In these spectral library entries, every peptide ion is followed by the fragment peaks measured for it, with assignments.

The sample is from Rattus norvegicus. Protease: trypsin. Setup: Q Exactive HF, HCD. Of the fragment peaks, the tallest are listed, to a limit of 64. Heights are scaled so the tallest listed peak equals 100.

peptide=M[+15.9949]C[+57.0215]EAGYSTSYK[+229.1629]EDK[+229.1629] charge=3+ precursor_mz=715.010
107.967 4
136.076 4 immonium Y
165.070 18
173.150 3
175.120 6
185.092 21
217.779 4
230.170 31 tag ion
248.181 4
256.129 10
258.109 12
308.074 20 b2+
371.155 8
373.117 4 b3-CH4SO+
376.277 14 y1+
386.261 4
437.117 13 b3+
455.316 4
464.324 22
464.826 62
465.327 69
473.329 31
519.842 4
520.342 15
520.843 25
528.846 18
529.347 62
529.848 100
570.839 4 y5++
586.863 6
587.364 13
614.356 8 y6++
622.380 5
622.881 20
658.402 22
664.878 11 y7++
670.797 9
682.865 6
683.353 9
687.384 5
692.805 10
693.324 6
705.920 27
706.413 5
707.392 4
707.884 3
708.396 27 y8++
789.929 10 y9++
818.437 34 y10++
853.956 28 y11++
909.475 5 y12-H2O++
918.475 17 y12++
927.652 8
928.656 20
929.649 24
954.510 4
955.516 13
956.516 17
998.494 5 y13++
1173.727 7
1199.692 7
1270.719 18
1271.714 35
1275.676 5
Estimated confidence: high, 99%

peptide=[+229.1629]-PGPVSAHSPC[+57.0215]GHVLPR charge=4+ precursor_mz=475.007
102.056 7
110.072 100 immonium H
112.087 6 immonium R-NH3
120.081 7
158.093 15 y1-NH3+
175.119 58 y1+
209.103 9 int(AH)
217.393 10
217.433 9
218.156 9
218.179 14
225.098 14 int(HS)
230.171 30 tag ion
232.140 25
241.152 11
248.182 16
255.146 9 y2-NH3+
262.152 7
272.171 21 y2+
296.136 12 int(SAH)
311.196 6 y5++
324.637 6
343.254 24
376.276 28
384.245 72 b2+
384.298 5
385.255 30 y3+
387.200 11 y10+++
419.725 6 y7++
443.270 22
443.816 25
446.301 6
447.314 10
462.572 9
466.271 71
468.248 16 y8++
472.291 9
481.771 8 b8++
484.325 28 y4+
511.761 12 y9++
519.277 6
552.371 8 a4+
571.289 9 y10-H2O++
576.300 9
580.367 13 b4+
621.379 7 y5+
649.390 11 b5-H2O+
667.403 20 b5+
675.373 16
678.407 10 y6+
686.396 6
710.440 5 a6+
718.363 19
719.380 6
738.440 23 b6+
774.425 11
775.418 6
790.416 8
791.426 14
792.419 14
793.413 15
838.442 7 y7+
935.491 24 y8+
1022.525 9 y9+
Estimated confidence: high, 99%

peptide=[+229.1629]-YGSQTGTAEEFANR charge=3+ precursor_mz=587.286
101.071 6 immonium Q
102.056 6 immonium E
110.072 13
120.081 8 immonium F
158.093 5 y1-NH3+
173.092 6
175.119 26 y1+
184.110 4
201.086 5
212.103 5
230.171 22 tag ion
248.181 6
274.187 5
289.162 7 y2+
360.200 13 y3+
374.696 9
376.276 14
383.704 6
388.753 12
403.207 6
440.728 9
444.728 7
450.257 9 b2+
452.190 6
453.730 5
475.252 11
489.252 7
507.268 25 y4+
519.279 7 b3-H2O+
536.307 5
537.285 17 b3+
537.810 6
538.309 100
549.818 4
554.316 10
554.803 7
555.288 5
555.852 16
556.335 14
571.812 15
577.359 8
618.298 5 y5-H2O+
620.402 10
636.311 25 y5+
637.326 8
643.332 6
665.347 28 b4+
691.438 9
714.375 6
747.342 5 y6-H2O+
765.354 31 y6+
766.375 17
802.424 4
823.420 10 b6+
836.391 17 y7+
880.450 4
906.451 5 b7-H2O+
924.469 5 b7+
937.438 7 y8+
976.447 7 y9-H2O+
994.456 7 y9+
1017.517 6
1018.515 8
1019.506 5
Estimated confidence: high, 99%

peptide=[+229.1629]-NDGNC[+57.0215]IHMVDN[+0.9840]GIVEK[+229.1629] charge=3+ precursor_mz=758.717
110.072 14 immonium H
136.076 2
150.963 3
173.149 3
176.160 4
229.989 2
230.171 54 tag ion
264.877 2
304.292 8
304.329 2
365.239 14
376.276 31 y1+
393.234 50
395.668 3
459.241 3 b2+
464.309 9
492.303 48
505.321 14 y2+
506.748 4
520.741 19 b7++
573.288 2
578.297 2
586.266 6 b8++
587.860 3
604.394 5 y3+
627.374 5
636.361 3
655.367 33
657.455 5
672.394 6
727.424 3
727.921 21
733.413 100
736.406 3
749.417 4
749.908 11
751.445 4
755.428 15
774.490 9 y5+
783.425 59
790.337 4 b5+
843.482 4
844.452 11
861.473 15
889.522 4 y6+
903.423 10 b6+
1004.545 9 y7+
1011.523 5
1024.536 32
1103.614 3 y8+
1112.591 3
1123.610 20
1124.599 14
1140.565 6
1141.565 7
1159.601 3
1286.669 9
1288.639 3
1294.433 3
1357.699 13
1358.712 32
1362.702 12
1363.726 4
1920.827 3
Estimated confidence: high, 99%